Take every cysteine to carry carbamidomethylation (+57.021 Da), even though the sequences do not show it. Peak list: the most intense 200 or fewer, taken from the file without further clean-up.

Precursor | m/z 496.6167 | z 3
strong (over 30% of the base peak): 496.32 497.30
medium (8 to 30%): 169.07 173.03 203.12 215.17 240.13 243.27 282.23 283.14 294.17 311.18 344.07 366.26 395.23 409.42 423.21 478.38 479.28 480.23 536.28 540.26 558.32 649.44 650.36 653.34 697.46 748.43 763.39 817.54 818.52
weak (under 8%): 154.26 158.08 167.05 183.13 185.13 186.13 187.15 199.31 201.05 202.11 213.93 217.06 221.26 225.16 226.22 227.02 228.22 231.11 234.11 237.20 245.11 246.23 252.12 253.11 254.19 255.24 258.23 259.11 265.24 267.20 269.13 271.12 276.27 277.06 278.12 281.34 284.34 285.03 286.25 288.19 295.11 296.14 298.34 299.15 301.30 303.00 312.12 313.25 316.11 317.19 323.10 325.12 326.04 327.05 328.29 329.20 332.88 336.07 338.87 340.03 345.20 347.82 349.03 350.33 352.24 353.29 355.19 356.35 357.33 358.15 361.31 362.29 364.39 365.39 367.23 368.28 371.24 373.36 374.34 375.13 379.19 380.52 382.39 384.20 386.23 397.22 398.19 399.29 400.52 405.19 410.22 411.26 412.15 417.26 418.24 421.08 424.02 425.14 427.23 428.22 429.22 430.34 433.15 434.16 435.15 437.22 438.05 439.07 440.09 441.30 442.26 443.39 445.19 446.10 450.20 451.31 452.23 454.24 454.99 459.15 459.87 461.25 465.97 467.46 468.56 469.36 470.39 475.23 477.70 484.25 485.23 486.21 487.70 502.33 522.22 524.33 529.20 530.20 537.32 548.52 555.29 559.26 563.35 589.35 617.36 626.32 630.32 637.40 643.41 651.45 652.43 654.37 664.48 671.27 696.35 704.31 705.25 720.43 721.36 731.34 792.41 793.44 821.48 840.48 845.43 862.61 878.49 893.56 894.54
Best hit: LTVDEIPAILEKF (99%)
Formula: C70H114N14O21
Share of listed intensity explained: 15%
Cleavages seen: 9 of 12
Observed mass: 1486.828 Da
Stretches of unproven order: L1-T2, V3-D4, K12-F13
Peaks accounted for: y_7++ = 409.42, y_7 = 817.54, y_5 = 649.44, y_4 = 536.28, b_2 = 215.17, y_2 = 294.17, y_3 = 423.21, b_5 = 558.32, y_5 M+1 = 650.36, b_5-H2O = 540.26, y_7 M+1 = 818.52, y_6 = 720.43, b_4 = 429.22, y_3 M+1 = 424.02, y_4 M+1 = 537.32, y_8++ = 465.97, b_5 M+1 = 559.26

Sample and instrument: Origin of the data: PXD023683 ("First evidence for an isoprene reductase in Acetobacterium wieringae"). Proteins were proteolysed with trypsin. Measured on Orbitrap Fusion Lumos (HCD). MS2 resolution: low (0.5 m/z tolerance).